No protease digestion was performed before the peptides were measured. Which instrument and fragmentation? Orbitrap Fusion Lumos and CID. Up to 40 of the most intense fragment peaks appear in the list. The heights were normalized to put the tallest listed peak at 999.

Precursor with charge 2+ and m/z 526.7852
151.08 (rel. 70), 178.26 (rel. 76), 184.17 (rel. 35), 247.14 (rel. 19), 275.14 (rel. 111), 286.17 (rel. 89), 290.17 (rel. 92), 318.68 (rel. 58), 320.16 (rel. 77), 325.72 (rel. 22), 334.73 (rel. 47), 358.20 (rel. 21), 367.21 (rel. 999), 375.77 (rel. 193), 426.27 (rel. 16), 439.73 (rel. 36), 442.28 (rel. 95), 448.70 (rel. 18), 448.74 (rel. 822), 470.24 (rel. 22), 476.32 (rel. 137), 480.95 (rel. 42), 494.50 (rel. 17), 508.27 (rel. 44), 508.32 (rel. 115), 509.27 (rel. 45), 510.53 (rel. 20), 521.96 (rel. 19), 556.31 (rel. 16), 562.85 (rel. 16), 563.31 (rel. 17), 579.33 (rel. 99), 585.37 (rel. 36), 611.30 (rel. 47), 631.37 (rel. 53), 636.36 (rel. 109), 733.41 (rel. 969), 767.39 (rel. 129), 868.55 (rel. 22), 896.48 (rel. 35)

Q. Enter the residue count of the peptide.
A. 10 residues in total.

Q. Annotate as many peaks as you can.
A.
m/z 286.17: y3
m/z 442.28: y4
m/z 579.33: y5
m/z 290.17: y5 2+
m/z 636.36: y6
m/z 318.68: y6 2+
m/z 733.41: y7
m/z 367.21: y7 2+
m/z 896.48: y8
m/z 448.74: y8 2+
m/z 320.16: b3
m/z 611.30: b6
m/z 767.39: b7

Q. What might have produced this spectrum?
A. GVYPGHRPGL
ID confidence: 99%

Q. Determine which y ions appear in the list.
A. y3, y4, y5, y6, y7 and y8.